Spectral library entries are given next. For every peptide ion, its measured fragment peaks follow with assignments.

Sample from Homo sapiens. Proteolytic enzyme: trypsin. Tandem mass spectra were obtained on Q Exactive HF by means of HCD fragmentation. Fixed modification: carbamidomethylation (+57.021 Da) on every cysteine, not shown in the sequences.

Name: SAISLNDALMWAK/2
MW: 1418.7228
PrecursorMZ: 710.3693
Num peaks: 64
102.055 7
110.071 9
120.081 22
129.102 16 y1-H2O+
130.086 7 y1-NH3+
131.081 16 a2+
136.076 21
143.118 8
145.097 9
147.113 14 y1+
155.118 6
157.133 6
159.076 22 b2+
159.091 9 imm. W
173.093 14
173.128 100
175.119 18
183.112 6
187.143 11
200.139 11 y2-H2O+
201.123 40 y2-NH3+
215.138 7
217.081 6
218.150 14 y2+
227.139 8
258.144 8
272.159 13 b3+
297.155 10 int(SLN-H2O)
304.161 6
315.166 5 int(SLN)
323.171 6
341.183 17 b4-H2O+
359.191 10 b4+
395.157 7
404.229 24 y3+
412.180 11
414.200 8 int(LNDA)
430.191 7 int(SLND)
432.220 14
515.279 10
535.270 21 y4+
545.308 26
648.350 10 y5+
719.387 9 y6+
731.385 31
732.445 11
733.446 16
834.413 11 y7+
851.411 7
878.451 89
948.457 30 y8+
949.473 13
964.502 14
965.493 6
971.516 6
972.509 9
991.531 9
1048.559 31
1061.546 17 y9+
1062.528 8
1134.590 7
1148.572 41 y10+
1163.570 6
1220.607 44
Probability correct: 99%

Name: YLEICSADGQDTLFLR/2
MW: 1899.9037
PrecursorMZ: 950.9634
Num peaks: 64
101.071 6 imm. Q
102.055 5 imm. E
110.071 6
120.081 11 imm. F
126.055 5
129.103 12
130.087 5
133.043 12 imm. C(cam)
136.076 58 imm. Y
138.055 7
147.113 14
158.092 7 y1-NH3+
175.119 22 y1+
186.088 14 int(GQ)
197.128 11 int(TL-H2O)
204.087 10
215.139 21 int(TL)
216.098 9
243.133 24 int(LE)
249.160 96 a2+
260.197 8
269.124 7
274.123 10 int(IC)
274.188 8
277.154 100 b2+
287.135 6
288.203 17 y2+
303.276 9
383.168 6
385.154 6 int(EIC-H2O)
401.179 6
403.165 8 int(EIC)
406.197 97 b3+
434.135 7 int(CSAD)
435.271 21 y3+
437.185 5
460.275 6
491.285 9 a4+
500.246 7
519.281 15 b4+
531.315 5
548.356 6 y4+
566.227 8
649.404 25 y5+
764.432 14 y6+
784.417 7
816.407 6
820.312 10
837.339 14
892.491 6 y7+
1064.536 45 y9+
1135.573 37 y10+
1144.546 5
1145.538 6
1204.586 5 y11-H2O+
1222.606 62 y11+
1272.595 7
1337.628 8
1355.732 11
1365.606 9 y12-NH3+
1382.640 59 y12+
1401.629 9
1495.721 25 y13+
1624.773 11 y14+
Probability correct: 99%

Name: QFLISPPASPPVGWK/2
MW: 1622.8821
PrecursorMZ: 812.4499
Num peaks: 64
101.071 29 a1+
104.053 17
110.072 22
120.081 60 imm. F
129.066 9
129.102 37 y1-H2O+
130.087 14 y1-NH3+
136.076 28
147.113 25 y1+
159.077 10
159.092 12 imm. W
175.119 30
197.128 10
199.180 16
201.123 23
203.066 15
211.145 12
215.140 12
227.103 9
227.176 12
230.112 27
233.165 14
242.150 15
244.166 13
248.138 28 a2+
258.123 13 b2-H2O+
261.160 12
276.134 62 b2+
288.202 51
298.139 76
303.283 13
316.150 53
343.201 12
357.178 12
371.205 23 b3-H2O+
372.189 21 b3-NH3+
389.217 69 b3+
429.235 14
518.285 23 y10++
553.306 10
621.302 13
633.397 11
638.303 9
683.388 58 y6+
768.370 30
770.422 10 y7+
887.965 12
938.509 23 y9+
939.492 10
954.435 49
969.536 54
1017.538 10
1033.503 12
1035.564 100 y10+
1069.456 70
1122.596 48 y11+
1179.502 12
1180.493 27
1183.625 16
1184.643 14
1197.521 62
1235.671 14 y12+
1282.689 16
1310.619 16
Probability correct: 99%

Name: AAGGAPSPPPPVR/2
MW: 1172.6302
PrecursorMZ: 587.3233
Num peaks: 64
102.055 9
110.072 13
115.087 8 a2+
120.081 38
129.102 27
130.087 11
131.082 8
140.071 10
143.081 8 b2+
143.119 7
147.113 15
157.097 10
169.097 13
171.113 13
175.120 41 y1+
185.092 22
186.087 12 int(AGG)
187.071 7
201.123 7
203.102 14
204.134 23
207.113 11
212.103 9
213.087 7
216.604 8
217.133 12
229.126 9
232.140 18
242.114 8
245.129 11
257.124 38 b4+
270.181 28
274.187 41 y2+
283.138 20 int(GGAP)
283.175 9
300.163 26
301.188 27
304.161 8
314.135 7
317.218 22
328.158 16 b5+
331.702 80 y6++
395.204 18
423.745 12 y8++
466.242 21
468.296 10 y4+
502.266 8
508.243 24
565.346 16 y5+
569.305 14
570.287 19
594.298 12
658.274 12
662.399 38 y6+
672.367 8
708.341 24
749.429 10 y7+
771.357 14
801.405 8
846.483 100 y8+
855.414 10
918.412 9
942.441 21
1015.470 7
Probability correct: 99%